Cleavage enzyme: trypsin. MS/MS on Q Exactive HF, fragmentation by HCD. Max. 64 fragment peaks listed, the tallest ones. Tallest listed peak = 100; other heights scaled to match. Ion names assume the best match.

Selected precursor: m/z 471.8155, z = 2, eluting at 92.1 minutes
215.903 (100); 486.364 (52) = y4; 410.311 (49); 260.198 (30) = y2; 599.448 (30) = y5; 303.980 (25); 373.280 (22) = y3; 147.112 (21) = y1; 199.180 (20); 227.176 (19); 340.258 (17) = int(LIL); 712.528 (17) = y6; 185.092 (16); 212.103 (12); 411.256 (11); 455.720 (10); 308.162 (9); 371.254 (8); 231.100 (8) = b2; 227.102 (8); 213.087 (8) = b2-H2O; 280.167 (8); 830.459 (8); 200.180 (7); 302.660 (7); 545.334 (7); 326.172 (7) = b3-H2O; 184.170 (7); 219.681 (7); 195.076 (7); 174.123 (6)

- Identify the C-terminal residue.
  The residue is lysine (K).

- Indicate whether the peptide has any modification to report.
  No modification to report.

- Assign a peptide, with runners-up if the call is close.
  ETLILLLK (very strong, 99%)

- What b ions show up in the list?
  b2.